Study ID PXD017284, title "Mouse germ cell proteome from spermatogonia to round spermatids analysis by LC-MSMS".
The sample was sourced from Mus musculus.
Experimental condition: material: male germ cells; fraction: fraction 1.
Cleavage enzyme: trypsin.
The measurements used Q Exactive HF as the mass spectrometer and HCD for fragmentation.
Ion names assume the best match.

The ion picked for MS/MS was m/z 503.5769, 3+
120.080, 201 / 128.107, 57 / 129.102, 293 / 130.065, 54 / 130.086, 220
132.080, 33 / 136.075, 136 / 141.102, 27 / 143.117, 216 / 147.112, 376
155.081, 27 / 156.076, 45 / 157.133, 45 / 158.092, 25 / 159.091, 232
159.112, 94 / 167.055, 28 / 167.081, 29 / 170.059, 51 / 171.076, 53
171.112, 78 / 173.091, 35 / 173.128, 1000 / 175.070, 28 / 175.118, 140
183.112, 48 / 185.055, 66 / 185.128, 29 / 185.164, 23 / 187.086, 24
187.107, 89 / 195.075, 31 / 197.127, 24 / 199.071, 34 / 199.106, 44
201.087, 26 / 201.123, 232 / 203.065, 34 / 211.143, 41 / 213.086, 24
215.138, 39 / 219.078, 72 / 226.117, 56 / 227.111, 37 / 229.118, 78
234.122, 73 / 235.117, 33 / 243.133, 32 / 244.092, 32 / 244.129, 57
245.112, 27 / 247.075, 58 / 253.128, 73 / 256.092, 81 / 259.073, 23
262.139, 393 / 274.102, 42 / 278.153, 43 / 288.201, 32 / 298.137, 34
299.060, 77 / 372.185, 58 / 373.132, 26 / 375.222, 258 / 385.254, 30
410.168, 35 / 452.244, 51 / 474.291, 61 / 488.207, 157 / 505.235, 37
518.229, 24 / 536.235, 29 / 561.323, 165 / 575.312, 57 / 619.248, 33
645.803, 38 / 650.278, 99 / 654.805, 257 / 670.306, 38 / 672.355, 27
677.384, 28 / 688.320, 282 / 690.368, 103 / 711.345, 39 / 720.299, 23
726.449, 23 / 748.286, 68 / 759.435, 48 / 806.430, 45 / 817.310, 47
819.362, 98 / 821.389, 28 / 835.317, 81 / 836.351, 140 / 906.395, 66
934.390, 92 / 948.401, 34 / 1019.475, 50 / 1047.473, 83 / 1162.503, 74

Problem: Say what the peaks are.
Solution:
y1 147.112
y2 262.139
y3 375.222
y4 474.291
y5 561.323
y6 690.368
y11++ 654.805
y12++ 711.345
b2 201.123
b6 688.320
b7 819.362
b8 948.401
y1-H2O 129.102
y1-NH3 130.086
y2-H2O 244.129
y2-NH3 245.112
y6-H2O 672.355
y9-H2O 1047.473
y11-H2O++ 645.803
b2-H2O 183.112
b6-H2O 670.306
a2 173.128
internal-SV-CO 159.112
internal-SV 187.107
internal-DM-CO 219.078
internal-LD 229.118
internal-DM 247.075
internal-SRED 488.207

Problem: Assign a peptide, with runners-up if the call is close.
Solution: SLSREDMESVLDK [99%]

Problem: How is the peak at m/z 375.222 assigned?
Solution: m/z 375.222 represents y3, namely the last 3 residues (LDK), charge 1+.